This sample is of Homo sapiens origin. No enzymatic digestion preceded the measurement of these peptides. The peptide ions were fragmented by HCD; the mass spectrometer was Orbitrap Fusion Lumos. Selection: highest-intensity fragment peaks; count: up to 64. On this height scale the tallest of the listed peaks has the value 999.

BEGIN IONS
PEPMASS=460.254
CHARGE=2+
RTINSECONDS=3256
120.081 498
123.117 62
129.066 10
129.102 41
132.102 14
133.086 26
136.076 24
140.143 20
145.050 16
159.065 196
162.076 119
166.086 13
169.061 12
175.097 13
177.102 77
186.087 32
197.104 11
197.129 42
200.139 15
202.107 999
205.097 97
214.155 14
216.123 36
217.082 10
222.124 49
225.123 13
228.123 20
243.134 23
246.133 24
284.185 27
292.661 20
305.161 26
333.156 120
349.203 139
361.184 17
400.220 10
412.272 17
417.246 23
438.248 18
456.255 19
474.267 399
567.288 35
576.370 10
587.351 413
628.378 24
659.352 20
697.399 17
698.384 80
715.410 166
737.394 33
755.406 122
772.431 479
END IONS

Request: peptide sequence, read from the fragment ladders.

The uncharged mass of the precursor at m/z 460.254 (2+) is 918.493 Da.

y series, reading in from the C-terminus, initial value water plus a proton (19.018):
y1 132.102: +113.084 = L/I
y3 417.246: +285.144 = possibly E + R, or V + W
y4 474.267: +57.021 = G
y5 587.351: +113.084 = L/I
y6 715.410: +128.059 = Q
y7 772.431: +57.021 = G
End of the y ladder to MH+: 147.07 = F

Stepping through the b ions from the N-terminus, beginning from a proton (1.007):
b2 205.097: +204.090 = possibly F + G
b3 333.156: +128.059 = Q

What the steps support is FGQLG{285.144}L; they leave the rest open. L stands for leucine or isoleucine, which have the same mass.

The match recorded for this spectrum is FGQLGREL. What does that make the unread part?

285.144: RE, 285.144 by calculation
Calculated mass 918.492 Da; observed 918.493 Da.

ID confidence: 0.99
What each peak is: 132.10 y(1) | 417.25 y(3) | 474.27 y(4) | 587.35 y(5) | 715.41 y(6) | 772.43 y(7) | 205.10 b(2) | 333.16 b(3) | 243.13 y(2)-18 | 400.22 y(3)-17 | 456.26 y(4)-18 | 697.40 y(6)-18 | 698.38 y(6)-17 | 349.20 y(6)-18^2+ | 755.41 y(7)-17 | 177.10 a(2) | 305.16 a(3) | 186.09 int GQ | 120.08 immonium F